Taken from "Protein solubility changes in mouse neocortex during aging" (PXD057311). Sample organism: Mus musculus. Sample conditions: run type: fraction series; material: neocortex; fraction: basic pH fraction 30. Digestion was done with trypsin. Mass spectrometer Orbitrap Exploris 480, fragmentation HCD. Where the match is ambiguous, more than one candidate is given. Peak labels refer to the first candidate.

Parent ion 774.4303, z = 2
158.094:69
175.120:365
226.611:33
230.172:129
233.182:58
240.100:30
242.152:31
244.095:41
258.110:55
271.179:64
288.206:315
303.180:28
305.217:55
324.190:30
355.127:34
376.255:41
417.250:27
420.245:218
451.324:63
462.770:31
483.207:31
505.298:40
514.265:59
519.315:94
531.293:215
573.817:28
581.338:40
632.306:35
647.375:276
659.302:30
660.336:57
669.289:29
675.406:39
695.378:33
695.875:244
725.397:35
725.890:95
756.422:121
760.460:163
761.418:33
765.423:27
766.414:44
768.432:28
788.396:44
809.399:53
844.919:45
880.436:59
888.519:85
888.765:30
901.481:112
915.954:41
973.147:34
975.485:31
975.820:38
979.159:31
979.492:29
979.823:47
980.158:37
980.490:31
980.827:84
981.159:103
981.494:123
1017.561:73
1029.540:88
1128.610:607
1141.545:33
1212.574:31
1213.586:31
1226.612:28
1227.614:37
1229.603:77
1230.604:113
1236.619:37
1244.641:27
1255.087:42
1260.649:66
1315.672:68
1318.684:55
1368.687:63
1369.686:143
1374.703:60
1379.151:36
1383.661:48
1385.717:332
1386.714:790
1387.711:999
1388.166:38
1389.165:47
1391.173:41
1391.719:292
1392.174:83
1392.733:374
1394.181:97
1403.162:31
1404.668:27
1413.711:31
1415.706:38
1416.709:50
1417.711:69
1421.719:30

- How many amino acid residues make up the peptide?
  It has 10 residues.

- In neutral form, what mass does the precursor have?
  The expression (m/z − 1.00728) × 2 evaluates to 1546.846 Da.

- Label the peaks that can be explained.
    175.120 y1
  531.293 y4
  660.336 y5
  788.396 y6
  901.481 y7
  1029.540 y8
  1128.610 y9
  420.245 b1
  519.315 b2
  647.375 b3
  760.460 b4
  888.519 b5
  1017.561 b6
  158.094 y1-NH3
  514.265 y4-NH3
  765.423 precursor-H2O²⁺
  305.217 tag ion

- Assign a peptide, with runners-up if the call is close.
  (+304.21)-DVQLQEERAR, 0.99

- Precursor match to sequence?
  The theoretical value, m/z 774.4267, yields a relative error of +4.7 ppm.